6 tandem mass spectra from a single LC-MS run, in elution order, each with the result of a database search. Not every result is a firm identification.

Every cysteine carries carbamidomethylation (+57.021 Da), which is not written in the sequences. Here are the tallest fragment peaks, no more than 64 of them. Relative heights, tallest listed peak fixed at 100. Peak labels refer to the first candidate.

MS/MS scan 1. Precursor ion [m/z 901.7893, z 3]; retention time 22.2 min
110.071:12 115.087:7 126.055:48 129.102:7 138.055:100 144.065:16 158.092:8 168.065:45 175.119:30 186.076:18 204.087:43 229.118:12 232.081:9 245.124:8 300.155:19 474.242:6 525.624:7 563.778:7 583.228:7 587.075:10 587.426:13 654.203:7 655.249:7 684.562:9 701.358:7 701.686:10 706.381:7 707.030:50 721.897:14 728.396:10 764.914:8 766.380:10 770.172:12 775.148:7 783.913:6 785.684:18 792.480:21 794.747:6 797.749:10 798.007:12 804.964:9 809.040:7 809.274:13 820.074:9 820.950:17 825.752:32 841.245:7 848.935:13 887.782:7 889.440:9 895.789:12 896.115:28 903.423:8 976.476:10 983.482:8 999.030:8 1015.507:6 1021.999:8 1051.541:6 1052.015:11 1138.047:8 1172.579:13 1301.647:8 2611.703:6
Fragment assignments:
* 175.119 = y1 +R
* 889.440 = y9
* 976.476 = y10 +S
* 1172.579 = y12 +PV
* 1301.647 = y13 +E
* 848.935 = y17++
* 825.752 = y24+++
* 229.118 = b2 +LD
* 300.155 = b3 +A
* 766.380 = b14++
* 1021.999 = b20++
* 158.092 = y1-NH3
* 245.124 = y2-NH3
* 1051.541 = y20-NH3++
* 895.789 = precursor-H2O+++
* 896.115 = precursor-NH3+++
* 110.071 = Imm-H
Likeliest peptide: LDAIGDHERPAAREPVSGGNVQATSR
How sure: 0.90
Mass error: -0.9 ppm

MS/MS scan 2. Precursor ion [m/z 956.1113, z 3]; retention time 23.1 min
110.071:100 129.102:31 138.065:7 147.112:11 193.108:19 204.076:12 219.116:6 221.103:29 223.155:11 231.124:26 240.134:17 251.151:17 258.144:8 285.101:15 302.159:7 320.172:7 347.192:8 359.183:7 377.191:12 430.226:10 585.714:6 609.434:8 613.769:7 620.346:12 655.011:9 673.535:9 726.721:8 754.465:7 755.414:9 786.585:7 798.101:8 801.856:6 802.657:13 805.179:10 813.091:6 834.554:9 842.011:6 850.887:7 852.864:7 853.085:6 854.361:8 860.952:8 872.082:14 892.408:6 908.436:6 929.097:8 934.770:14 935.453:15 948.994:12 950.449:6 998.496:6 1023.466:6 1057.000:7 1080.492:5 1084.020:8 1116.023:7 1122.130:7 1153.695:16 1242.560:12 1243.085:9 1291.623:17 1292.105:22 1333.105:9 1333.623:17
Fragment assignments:
* 147.112 = y1 +K
* 620.346 = y5
* 755.414 = y12++
* 998.496 = y16++
* 1291.623 = y21++
* 285.101 = b2 +HM(+15.99)
* 129.102 = y1-H2O
* 221.103 = b2-CH4SO
* 320.172 = b3-CH4SO
* 934.770 = precursor-CH4SO+++
* 950.449 = precursor-NH3+++
* 110.071 = Imm-H
Likeliest peptide: HM(+15.99)VNEEDENQDRETVFKEYRPGK
How sure: 0.60

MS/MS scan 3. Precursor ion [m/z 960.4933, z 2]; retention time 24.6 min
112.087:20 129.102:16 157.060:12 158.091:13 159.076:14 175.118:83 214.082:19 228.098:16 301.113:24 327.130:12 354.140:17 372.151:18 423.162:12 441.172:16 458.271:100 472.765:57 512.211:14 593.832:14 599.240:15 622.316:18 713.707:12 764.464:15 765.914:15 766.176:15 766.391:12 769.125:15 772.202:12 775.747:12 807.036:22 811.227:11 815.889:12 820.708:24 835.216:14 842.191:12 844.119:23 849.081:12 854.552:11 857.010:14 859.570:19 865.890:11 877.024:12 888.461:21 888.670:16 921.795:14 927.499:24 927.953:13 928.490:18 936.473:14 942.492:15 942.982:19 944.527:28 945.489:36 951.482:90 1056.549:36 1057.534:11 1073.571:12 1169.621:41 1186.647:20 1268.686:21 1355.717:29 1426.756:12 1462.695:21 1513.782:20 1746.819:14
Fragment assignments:
* 175.118 = y1 +R
* 458.271 = y4 +PVS
* 944.527 = y9
* 1073.571 = y10 +E
* 1186.647 = y11 +I
* 593.832 = y11++
* 765.914 = y15++
* 888.461 = y18++ +SSA
* 1462.695 = b16
* 158.091 = y1-NH3
* 927.499 = y9-NH3
* 1056.549 = y10-NH3
* 1169.621 = y11-NH3
* 1268.686 = y12-NH3
* 1355.717 = y13-NH3
* 1426.756 = y14-NH3
* 1513.782 = y15-NH3
* 214.082 = b3-H2O
* 301.113 = b4-H2O
* 372.151 = b5-H2O
* 951.482 = precursor-H2O++
* 159.076 = internal SA
* 112.087 = Imm-R-NH3
Likeliest peptide: GSSSASASVIEGSSVRPVSR
How sure: 0.90
Mass error: +0.6 ppm

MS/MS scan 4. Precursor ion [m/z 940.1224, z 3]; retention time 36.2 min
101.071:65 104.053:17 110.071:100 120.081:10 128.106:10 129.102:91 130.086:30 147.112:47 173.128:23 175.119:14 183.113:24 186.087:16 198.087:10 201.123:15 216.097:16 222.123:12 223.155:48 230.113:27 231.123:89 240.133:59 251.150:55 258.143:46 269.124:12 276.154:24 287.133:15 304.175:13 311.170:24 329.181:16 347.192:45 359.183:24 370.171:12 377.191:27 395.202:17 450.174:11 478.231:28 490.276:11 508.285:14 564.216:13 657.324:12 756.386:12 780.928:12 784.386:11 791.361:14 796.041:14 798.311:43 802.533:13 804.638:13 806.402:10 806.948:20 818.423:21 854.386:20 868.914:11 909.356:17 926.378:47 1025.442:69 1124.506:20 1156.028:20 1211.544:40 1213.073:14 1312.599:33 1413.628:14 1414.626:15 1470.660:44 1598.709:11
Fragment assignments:
* 147.112 = y1 +K
* 276.154 = y2 +E
* 347.192 = y3 +A
* 478.231 = y4 +M
* 806.402 = y7 +SQL
* 1156.028 = y20++
* 258.143 = b2 +EK
* 395.202 = b3 +H
* 508.285 = b4 +L
* 129.102 = y1-H2O
* 130.086 = y1-NH3
* 329.181 = y3-H2O
* 240.133 = b2-H2O
* 377.191 = b3-H2O
* 490.276 = b4-H2O
* 868.914 = b15-NH3++
* 101.071 = Imm-Q
* 104.053 = Imm-M
* 110.071 = Imm-H
Likeliest peptide: EKHLAAENRLTEMETMQSQLMAEK
How sure: 0.90
Mass error: -0.2 ppm

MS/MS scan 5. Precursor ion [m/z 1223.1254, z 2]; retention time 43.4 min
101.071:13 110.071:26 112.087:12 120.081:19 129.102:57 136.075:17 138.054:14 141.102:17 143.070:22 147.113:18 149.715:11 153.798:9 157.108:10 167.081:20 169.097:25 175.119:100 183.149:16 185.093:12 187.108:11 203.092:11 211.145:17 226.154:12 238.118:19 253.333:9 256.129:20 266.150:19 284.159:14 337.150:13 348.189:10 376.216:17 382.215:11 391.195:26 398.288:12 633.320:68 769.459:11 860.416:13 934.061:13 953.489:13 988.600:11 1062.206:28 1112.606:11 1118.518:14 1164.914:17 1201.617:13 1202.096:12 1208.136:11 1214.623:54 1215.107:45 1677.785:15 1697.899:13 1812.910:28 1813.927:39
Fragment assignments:
* 175.119 = y1 +R
* 391.195 = y3 +SE
* 633.320 = y5 +LE
* 1118.518 = y9
* 398.288 = b3 +KIR
* 769.459 = b6 +ELE
* 1697.899 = b14
* 1812.910 = b15 +D
* 157.108 = y1-H2O
* 1214.623 = precursor-NH3++
* 101.071 = Imm-Q
* 112.087 = Imm-R-NH3
* 1813.927 = b15 isotope
Likeliest peptide: KIRELETQISELQEDLESER
How sure: 0.90
Mass error: -1.3 ppm

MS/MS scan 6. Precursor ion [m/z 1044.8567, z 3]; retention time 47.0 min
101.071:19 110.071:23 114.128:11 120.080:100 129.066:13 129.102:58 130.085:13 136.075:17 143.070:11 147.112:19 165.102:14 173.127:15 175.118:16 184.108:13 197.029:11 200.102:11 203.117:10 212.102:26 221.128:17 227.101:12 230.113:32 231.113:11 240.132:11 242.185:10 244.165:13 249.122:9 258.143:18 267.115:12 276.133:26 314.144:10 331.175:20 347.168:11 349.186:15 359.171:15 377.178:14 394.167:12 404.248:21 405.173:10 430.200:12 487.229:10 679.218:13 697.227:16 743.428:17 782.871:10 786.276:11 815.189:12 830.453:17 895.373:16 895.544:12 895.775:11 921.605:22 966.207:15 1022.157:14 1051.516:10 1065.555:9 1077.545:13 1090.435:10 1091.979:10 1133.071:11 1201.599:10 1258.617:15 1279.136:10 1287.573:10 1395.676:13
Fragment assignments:
* 147.112 = y1 +K
* 404.248 = y3 +KE
* 743.428 = y6 +PEI
* 830.453 = y7 +S
* 1201.599 = y10 +HYA
* 1258.617 = y11 +G
* 1395.676 = y12 +H
* 1279.136 = y22++
* 129.066 = b2 +AG
* 230.113 = b3 +T
* 377.178 = b4 +F
* 129.102 = y1-H2O
* 130.085 = y1-NH3
* 258.143 = y2-H2O
* 212.102 = b3-H2O
* 359.171 = b4-H2O
* 487.229 = b5-H2O
* 101.071 = a2
* 349.186 = a4
* 314.144 = internal GQQ
* 347.168 = internal FQA
* 405.173 = internal FEQ
* 110.071 = Imm-H
* 120.080 = Imm-F
* 136.075 = Imm-Y
Likeliest peptide: AGTFQAFEQFGQQLLAHGHYASPEIKEK
How sure: 0.90
Mass error: +0.6 ppm

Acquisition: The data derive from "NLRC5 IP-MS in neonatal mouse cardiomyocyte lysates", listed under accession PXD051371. Sample: Mus musculus. Proteins were subjected to digestion with trypsin. Peptides were fragmented with HCD and the spectra were recorded on Q Exactive HF.